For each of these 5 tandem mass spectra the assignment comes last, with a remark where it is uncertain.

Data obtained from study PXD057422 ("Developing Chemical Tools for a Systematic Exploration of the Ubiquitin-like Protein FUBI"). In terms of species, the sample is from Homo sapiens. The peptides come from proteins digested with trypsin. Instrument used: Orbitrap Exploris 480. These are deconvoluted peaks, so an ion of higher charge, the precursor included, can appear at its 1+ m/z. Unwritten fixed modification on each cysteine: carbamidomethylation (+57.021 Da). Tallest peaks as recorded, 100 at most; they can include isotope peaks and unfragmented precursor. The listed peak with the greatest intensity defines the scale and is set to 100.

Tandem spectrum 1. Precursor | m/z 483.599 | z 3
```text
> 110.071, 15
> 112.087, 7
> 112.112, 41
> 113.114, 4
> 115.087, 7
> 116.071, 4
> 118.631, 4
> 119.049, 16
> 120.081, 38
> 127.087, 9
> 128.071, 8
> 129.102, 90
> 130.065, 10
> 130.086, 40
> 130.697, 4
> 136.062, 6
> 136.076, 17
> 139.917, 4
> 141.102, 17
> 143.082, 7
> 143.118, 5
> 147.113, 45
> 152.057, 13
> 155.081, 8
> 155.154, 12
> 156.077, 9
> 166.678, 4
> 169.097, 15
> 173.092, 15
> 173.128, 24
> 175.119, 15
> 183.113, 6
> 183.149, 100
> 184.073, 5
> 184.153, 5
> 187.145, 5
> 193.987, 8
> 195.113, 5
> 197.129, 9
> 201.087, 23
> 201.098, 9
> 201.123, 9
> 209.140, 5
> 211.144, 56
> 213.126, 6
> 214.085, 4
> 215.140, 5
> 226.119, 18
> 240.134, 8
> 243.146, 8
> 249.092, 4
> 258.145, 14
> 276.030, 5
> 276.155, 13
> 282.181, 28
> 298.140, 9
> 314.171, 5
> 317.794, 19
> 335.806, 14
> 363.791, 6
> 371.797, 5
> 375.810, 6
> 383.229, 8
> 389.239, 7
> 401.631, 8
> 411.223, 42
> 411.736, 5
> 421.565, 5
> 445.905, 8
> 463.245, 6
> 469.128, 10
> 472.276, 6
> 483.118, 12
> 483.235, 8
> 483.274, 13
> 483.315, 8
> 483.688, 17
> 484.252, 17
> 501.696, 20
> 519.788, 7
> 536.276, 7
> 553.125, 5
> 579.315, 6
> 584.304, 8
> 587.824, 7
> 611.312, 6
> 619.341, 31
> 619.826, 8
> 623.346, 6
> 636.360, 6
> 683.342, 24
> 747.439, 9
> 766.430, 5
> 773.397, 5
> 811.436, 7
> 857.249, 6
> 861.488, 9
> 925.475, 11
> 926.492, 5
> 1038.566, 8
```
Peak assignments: y1+ = 147.113; y2+ = 276.155; y3+ = 389.239; y4+ = 536.276; y5+ = 683.342; y6+ = 811.436; y7+ = 925.475; y7++ = 463.245; y8+ = 1038.566; y8++ = 519.788; y9++ = 584.304; y10++ = 619.826; b2+ = 211.144; b3+ = 282.181; b4+ = 411.223; y1-H2O+ = 129.102; y1-NH3+ = 130.086; y2-H2O+ = 258.145; y4-CH4SO+ = 472.276; y5-CH4SO+ = 619.341; y6-CH4SO+ = 747.439; y10-CH4SO++ = 587.824; y10-NH3++ = 611.312; a1+ = 112.112; a2+ = 183.149; a4+ = 383.229; int AA-CO = 115.087; int AA = 143.082; int AE-CO = 173.092; int AE = 201.087; int NK = 243.146; int AEL = 314.171; Imm-F = 120.081; a1+ 13C = 113.114; a2+ 13C = 184.153
Putative IDs:
- [+26.0157]-LAAELNKFM[+15.9949]LEK - 0.90
Modifications: an acetaldehyde adduct on the N-terminus and oxidation on M9
Cleavages seen: 10 of 11
Measured neutral mass: 1447.775 Da
Order not shown by the fragments: L1-A2

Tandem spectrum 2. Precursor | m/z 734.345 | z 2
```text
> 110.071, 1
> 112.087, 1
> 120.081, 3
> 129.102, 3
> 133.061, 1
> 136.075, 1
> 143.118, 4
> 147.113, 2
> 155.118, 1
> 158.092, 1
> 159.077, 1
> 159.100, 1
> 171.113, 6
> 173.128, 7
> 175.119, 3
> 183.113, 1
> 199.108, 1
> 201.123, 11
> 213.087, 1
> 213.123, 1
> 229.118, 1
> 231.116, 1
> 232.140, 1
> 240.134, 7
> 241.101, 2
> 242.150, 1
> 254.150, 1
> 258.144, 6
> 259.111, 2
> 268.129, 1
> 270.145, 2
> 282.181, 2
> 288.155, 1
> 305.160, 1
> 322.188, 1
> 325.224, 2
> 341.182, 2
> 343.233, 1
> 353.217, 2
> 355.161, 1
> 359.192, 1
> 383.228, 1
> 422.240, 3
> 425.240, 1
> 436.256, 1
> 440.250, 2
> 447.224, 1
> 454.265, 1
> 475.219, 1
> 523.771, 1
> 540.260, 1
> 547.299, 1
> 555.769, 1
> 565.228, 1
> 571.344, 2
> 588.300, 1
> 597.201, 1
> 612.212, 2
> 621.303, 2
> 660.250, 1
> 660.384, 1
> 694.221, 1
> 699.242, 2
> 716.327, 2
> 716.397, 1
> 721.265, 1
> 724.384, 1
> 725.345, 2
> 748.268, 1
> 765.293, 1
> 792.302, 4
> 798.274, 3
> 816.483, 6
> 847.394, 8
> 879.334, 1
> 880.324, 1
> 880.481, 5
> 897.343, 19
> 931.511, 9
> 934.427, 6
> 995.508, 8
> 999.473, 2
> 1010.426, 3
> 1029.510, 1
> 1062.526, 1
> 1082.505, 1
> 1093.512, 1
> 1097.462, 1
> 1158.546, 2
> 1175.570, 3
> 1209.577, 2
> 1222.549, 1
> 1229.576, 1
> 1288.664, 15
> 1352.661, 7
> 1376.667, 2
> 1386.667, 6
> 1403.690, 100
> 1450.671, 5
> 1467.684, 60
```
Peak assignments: y1+ = 175.119; y2+ = 322.188; y4+ = 540.260; y6+ = 724.384; y7+ = 880.481; y8+ = 995.508; y9++ = 555.769; y11+ = 1352.661; b2+ = 229.118; b9+ = 999.473; y1-NH3+ = 158.092; y2-NH3+ = 305.160; y5-CH4SO+ = 547.299; y6-CH4SO+ = 660.384; y7-CH4SO+ = 816.483; y8-CH4SO+ = 931.511; y9-NH3+ = 1093.512; y9-CH4SO++ = 523.771; y10-NH3+ = 1222.549; y11-CH4SO+ = 1288.664; b10-CH4SO+ = 1082.505; b11-CH4SO+ = 1229.576; a2+ = 201.123; prec-H2O++ = 725.345; prec+ = 1467.684; Imm-R-NH3 = 112.087; Imm-F = 120.081
Putative IDs:
- DIEDDRLAAM[+15.9949]FR - 0.90
Modifications: oxidation on M10
Cleavages seen: 10 of 11
Measured neutral mass: 1466.675 Da
Order not shown by the fragments: L7-A8

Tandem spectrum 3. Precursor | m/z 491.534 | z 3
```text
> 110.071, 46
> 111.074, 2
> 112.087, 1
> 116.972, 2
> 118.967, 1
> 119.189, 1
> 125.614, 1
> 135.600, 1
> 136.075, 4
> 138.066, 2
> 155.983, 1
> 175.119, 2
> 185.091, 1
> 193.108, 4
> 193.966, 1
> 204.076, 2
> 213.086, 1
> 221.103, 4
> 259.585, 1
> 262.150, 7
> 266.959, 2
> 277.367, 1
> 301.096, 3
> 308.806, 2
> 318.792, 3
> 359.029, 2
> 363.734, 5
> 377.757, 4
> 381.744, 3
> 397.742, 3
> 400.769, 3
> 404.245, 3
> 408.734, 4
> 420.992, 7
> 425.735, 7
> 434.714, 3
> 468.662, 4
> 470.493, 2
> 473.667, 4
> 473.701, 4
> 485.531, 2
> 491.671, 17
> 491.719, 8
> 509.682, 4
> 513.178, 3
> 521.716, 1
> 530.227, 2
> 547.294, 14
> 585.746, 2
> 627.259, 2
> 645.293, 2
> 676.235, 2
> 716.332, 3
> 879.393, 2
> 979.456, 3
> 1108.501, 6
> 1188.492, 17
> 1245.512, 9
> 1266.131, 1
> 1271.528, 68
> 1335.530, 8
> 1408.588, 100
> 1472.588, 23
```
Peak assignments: y1+ = 175.119; y2+ = 262.150; y4+ = 547.294; y8++ = 530.227; y9+ = 1188.492; y10+ = 1335.530; y5-NH3+ = 645.293; y6-NH3+ = 716.332; y7-NH3+ = 879.393; y8-NH3++ = 521.716; y9-H2O++ = 585.746; y10-CH4SO+ = 1271.528; b2-CH4SO+ = 221.103; b4-CH4SO+ = 513.178; b5-CH4SO+ = 676.235; prec-H2O+++ = 485.531; prec+ = 1472.588; Imm-H = 110.071; Imm-R-NH3 = 112.087; Imm-Y = 136.075; Imm-H 13C = 111.074
Putative IDs:
- HM[+15.9949]EM[+31.9898]YADRESR - 0.90
Modifications: oxidation on M2 and dioxidation on M4
Cleavages seen: 6 of 10
Measured neutral mass: 1471.580 Da
Order not shown by the fragments: M4-D7, R8-E9

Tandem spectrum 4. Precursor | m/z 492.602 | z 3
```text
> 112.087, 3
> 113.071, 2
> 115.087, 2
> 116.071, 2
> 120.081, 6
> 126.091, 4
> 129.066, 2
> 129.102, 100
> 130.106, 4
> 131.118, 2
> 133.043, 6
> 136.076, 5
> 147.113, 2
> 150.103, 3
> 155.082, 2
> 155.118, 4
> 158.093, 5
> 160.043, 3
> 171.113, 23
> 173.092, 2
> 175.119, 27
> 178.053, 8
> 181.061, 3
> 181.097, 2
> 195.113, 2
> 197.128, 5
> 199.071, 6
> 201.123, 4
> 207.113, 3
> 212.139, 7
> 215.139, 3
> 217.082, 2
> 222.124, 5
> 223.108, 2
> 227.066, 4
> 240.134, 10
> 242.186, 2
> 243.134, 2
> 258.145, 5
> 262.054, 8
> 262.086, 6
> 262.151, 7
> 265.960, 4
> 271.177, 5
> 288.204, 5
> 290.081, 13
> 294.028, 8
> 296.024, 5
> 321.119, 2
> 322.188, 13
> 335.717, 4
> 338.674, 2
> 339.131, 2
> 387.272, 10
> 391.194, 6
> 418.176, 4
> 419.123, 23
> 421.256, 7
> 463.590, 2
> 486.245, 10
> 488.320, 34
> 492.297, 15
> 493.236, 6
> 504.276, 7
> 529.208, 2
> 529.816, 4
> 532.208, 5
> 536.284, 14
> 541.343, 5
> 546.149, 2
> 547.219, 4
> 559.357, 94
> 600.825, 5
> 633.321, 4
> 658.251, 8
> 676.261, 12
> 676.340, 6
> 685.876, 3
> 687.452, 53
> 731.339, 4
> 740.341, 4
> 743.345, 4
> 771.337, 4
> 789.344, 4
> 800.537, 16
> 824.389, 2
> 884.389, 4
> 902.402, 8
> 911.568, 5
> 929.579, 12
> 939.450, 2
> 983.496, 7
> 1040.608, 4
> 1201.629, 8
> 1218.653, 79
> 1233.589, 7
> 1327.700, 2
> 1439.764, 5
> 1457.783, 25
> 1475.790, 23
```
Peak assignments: y1+ = 175.119; y2+ = 288.204; y3+ = 387.272; y4+ = 488.320; y5+ = 559.357; y6+ = 687.452; y7+ = 800.537; y8+ = 929.579; y9++ = 529.816; y10+ = 1218.653; b2+ = 258.145; b3+ = 418.176; b4+ = 547.219; b5+ = 676.261; b6+ = 789.344; y1-NH3+ = 158.093; y2-NH3+ = 271.177; y5-H2O+ = 541.343; y6-NH3++ = 335.717; y8-H2O+ = 911.568; y9-H2O+ = 1040.608; y10-NH3+ = 1201.629; y10-H2O++ = 600.825; b2-H2O+ = 240.134; b4-H2O+ = 529.208; b5-H2O+ = 658.251; b6-H2O+ = 771.337; prec+ = 1475.790; int AT-H2O = 155.082; int AT = 173.092; int TV = 201.123; int EI-CO = 215.139; int IK = 242.186; int EI = 243.134; int CE-CO = 262.086; int CE = 290.081; int CEE = 419.123; int CEEI = 532.208; Imm-R-NH3 = 112.087; Imm-C(cam) = 133.043
Putative IDs:
- [+42.0106]-SKCEEIKATVIR - 0.80
- SK[+42.0106]CEEIKATVIR - 0.05
Measured neutral mass: 1474.784 Da

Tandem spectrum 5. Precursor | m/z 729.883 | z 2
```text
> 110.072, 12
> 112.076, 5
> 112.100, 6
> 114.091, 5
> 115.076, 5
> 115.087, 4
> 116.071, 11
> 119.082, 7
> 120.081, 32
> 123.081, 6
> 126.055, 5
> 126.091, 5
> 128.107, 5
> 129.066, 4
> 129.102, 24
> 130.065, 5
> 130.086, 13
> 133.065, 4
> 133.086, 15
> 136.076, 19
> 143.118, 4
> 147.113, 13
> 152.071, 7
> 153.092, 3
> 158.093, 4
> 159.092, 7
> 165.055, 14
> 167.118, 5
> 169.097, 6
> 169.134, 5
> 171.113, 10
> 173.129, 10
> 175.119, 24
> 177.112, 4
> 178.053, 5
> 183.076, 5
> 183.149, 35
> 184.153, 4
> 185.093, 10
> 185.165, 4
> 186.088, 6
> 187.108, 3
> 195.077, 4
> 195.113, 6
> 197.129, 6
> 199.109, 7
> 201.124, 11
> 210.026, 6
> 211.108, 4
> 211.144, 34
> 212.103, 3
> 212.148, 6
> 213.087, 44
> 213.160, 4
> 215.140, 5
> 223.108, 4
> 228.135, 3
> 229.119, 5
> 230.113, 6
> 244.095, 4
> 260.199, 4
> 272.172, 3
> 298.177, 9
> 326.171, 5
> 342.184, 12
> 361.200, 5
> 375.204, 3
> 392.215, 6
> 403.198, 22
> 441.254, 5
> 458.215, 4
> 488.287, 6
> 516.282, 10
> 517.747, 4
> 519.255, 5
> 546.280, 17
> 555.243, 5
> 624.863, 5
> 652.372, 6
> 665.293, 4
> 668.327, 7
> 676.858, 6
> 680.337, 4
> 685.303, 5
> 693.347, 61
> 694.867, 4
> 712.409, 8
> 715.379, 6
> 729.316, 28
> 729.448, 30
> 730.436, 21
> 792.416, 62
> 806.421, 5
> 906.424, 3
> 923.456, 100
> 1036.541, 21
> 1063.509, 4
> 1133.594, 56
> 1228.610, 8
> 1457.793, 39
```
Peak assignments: y1+ = 175.119; y2+ = 361.200; y4+ = 546.280; y5+ = 693.347; y6+ = 792.416; y7+ = 923.456; y8+ = 1036.541; y9+ = 1133.594; b2+ = 213.087; b3+ = 326.171; y1-NH3+ = 158.093; y3-NH3+ = 458.215; y7-NH3+ = 906.424; b2-H2O+ = 195.077; a2+ = 185.093; a3+ = 298.177; int GL-CO = 143.118; int GL = 171.113; int LP-CO = 183.149; int AN = 186.088; int LP = 211.144; int PLM = 342.184; int PLMV = 441.254; Imm-F = 120.081; Imm-W = 159.092; int LP-CO 13C = 184.153; int LP 13C = 212.148
Putative IDs:
- [+26.0157]-EGLPLMVFANWR - 0.90
Modifications: an acetaldehyde adduct on the N-terminus
Cleavages seen: 9 of 11
Measured neutral mass: 1457.751 Da
Order not shown by the fragments: E1-G2, A9-N10